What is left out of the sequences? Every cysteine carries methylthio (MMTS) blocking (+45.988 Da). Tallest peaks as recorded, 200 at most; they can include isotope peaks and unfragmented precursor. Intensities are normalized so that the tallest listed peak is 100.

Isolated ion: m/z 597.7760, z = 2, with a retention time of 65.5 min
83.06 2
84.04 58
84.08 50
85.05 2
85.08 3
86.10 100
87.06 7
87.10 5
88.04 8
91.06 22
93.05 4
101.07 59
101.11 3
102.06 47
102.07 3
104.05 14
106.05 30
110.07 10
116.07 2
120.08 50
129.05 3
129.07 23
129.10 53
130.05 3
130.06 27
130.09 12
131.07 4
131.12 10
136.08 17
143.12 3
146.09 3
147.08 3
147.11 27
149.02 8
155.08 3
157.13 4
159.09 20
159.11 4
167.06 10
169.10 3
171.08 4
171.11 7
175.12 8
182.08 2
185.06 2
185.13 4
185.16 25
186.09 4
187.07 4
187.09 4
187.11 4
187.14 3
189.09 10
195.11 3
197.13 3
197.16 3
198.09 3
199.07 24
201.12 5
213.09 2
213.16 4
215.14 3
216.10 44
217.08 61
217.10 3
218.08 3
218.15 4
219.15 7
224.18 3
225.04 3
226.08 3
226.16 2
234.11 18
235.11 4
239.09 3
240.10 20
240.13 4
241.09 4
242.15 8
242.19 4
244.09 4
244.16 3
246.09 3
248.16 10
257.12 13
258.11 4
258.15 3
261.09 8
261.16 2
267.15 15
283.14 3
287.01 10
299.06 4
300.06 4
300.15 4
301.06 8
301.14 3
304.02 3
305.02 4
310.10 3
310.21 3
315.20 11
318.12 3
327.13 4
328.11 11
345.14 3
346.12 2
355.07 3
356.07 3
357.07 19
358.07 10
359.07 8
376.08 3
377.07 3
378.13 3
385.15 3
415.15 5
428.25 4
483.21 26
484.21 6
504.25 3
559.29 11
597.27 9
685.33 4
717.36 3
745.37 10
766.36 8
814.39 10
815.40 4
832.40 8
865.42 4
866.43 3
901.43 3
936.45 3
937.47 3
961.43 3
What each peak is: y1 (106.05), y2 (234.11), b2 (242.19), b4 (428.25), b5 (559.29), b6 (745.37), b7 (832.40), y1-18 (88.04), y2-18 (216.10), y2-17 (217.08), y3-18 (345.14), y3-17 (346.12), b2-18 (224.18), b7-18 (814.39), a1 (101.11), int. LGE (300.15), immonium E-18 (84.04), immonium K-17 (84.08), immonium L/I (86.10), immonium Q (101.07), immonium E (102.06), immonium M (104.05), immonium W (159.09), immonium E-18 13C (85.05), immonium K-17 13C (85.08), immonium L/I 13C (87.10), immonium Q 13C (102.07), y2-18 13C (217.10), y2-17 13C (218.08), y2 13C (235.11), b7-18 13C (815.40)
Best match: KLGEMWSEQS [firm, 99%]
Modifications: none
Chemical formula: C51H79N13O18S
Monoisotopic mass: 1193.5387 Da
Precursor mass error: -1.0 ppm
Share of listed intensity explained: 43%
Bonds covered: 7 of 9
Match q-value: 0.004
Protein: High mobility group protein B2 (HMGB2, P26583)
Position in protein: 128-137
Neutral mass: 1193.537 Da
Peptide ends: one end was not made by the enzyme
Order not fixed by the main ion series: K1-L2, G3-E4

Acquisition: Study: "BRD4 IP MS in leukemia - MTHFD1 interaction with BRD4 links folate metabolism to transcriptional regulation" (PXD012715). organism=Homo sapiens. Sample details: material: nuclear extract of leukemia cells; extract: BRD4 immunopurification, on-bead digest. The protease used was trypsin. Precursors were fragmented using HCD; instrument: Q Exactive.